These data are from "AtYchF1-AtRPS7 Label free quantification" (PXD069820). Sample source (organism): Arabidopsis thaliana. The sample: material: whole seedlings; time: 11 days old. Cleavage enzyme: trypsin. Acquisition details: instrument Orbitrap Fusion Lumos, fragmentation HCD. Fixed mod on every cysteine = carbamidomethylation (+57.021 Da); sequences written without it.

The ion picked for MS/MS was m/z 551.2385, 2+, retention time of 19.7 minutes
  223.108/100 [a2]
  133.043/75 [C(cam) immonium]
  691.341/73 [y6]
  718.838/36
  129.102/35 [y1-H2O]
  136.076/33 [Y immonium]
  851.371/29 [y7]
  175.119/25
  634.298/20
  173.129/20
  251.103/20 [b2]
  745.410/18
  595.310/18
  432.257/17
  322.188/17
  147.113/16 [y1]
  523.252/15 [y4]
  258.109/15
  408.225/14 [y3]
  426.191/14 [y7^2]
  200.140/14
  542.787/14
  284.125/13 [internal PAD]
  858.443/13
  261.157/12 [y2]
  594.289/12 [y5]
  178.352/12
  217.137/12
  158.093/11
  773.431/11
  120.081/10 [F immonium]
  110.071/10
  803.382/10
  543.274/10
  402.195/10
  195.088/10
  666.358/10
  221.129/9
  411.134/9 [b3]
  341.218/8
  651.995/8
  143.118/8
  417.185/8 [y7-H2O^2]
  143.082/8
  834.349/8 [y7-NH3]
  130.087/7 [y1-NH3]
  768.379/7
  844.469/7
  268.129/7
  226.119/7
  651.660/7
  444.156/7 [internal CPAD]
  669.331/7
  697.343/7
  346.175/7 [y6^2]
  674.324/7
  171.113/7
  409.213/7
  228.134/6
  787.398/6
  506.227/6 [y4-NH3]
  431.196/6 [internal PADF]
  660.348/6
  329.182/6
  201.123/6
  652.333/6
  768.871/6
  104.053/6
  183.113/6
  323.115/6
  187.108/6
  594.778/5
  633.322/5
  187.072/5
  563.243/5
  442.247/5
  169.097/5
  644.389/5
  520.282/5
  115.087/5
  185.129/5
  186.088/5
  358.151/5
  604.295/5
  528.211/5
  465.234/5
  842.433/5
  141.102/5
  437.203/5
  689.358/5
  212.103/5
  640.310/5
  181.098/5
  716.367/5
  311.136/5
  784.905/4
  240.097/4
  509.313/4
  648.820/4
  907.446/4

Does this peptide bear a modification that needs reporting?
Negative.

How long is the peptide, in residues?
Residue count: 9.

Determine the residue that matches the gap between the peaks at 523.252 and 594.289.
The peaks are 71.037 apart, matching alanine (A) with residue mass 71.037.

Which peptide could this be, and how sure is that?
1. SYCPADFNK: 99%

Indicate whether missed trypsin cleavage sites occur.
It has none.

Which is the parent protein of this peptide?
Glutamyl-tRNA reductase-binding protein, chloroplastic (GLUTRBP, Q9LU39), residues 290 to 298; the same sequence is also encoded elsewhere (other genes: 2).

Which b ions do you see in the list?
b2 and b3.

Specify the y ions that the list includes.
y1, y2, y3, y4, y5, y6 and y7.